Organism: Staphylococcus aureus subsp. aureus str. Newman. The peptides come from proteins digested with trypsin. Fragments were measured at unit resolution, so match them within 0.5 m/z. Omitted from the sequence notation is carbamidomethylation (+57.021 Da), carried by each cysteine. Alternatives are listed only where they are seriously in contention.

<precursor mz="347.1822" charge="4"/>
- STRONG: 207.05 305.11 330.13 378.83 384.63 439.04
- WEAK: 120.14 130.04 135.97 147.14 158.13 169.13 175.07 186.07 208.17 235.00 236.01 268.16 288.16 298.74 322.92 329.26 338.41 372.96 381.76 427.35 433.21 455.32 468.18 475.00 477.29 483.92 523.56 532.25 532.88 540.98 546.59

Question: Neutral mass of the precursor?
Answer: Using (m/z − 1.00728) × 4, the mass is 1384.700 Da.

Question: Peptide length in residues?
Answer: It has 12 residues.

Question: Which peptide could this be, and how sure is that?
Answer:
* AYANGFVHLHTR (99%)

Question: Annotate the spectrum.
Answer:
| m/z | ion |
|---|---|
| 120.14 | imm. F |
| 135.97 | imm. Y |
| 175.07 | y1+ |
| 207.05 | a2+ or y3++ |
| 235.00 | b2+ |
| 288.16 | b3-H2O+ |
| 372.96 | y6-H2O++ |
| 381.76 | y6++ |
| 384.63 | y10+++ |
| 439.04 | y11+++ |
| 455.32 | y7++ |
| 483.92 | y8++ |
| 540.98 | y9++ |

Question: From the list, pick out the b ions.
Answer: b2.

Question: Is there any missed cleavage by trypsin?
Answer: Count: 0.

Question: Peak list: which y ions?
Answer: y1, y6, y7, y8, y9, y10 and y11.

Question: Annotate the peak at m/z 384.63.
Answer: What appears at m/z 384.63 is y10+++, namely the last 10 residues (ANGFVHLHTR), charge 3+.